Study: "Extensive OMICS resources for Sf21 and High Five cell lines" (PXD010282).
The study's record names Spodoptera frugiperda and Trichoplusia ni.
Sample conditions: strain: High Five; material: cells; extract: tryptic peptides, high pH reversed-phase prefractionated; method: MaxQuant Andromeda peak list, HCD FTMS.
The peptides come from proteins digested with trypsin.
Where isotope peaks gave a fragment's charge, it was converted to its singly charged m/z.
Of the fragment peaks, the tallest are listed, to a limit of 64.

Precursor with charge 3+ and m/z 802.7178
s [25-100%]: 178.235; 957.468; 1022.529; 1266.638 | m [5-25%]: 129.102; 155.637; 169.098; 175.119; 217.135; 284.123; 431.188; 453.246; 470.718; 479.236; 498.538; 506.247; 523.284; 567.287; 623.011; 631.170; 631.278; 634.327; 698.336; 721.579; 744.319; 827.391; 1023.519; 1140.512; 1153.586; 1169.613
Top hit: PAVGGAGGMQNAEPFGEEALQFTK (highly likely)
PTMs: none | Calculated mass: 2405.1322 Da | Bonds covered: 7 of 23 | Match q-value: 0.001 | Protein: Staphylococcal nuclease domain-containing protein 1 (LOC113498757, A0A7E5W287) | Residues: 549-572 | Residues whose order the peaks leave open: P1-A2, V3-A6, Q10-E13, P14-F15, G16-L20, Q21-K24
Assignments:
129.102 y1-H2O
169.098 b2
453.246 b6
523.284 y4
567.287 b8
631.278 PFGEEA internal
698.336 b9
1022.529 y9
1140.512 b13
1266.638 y11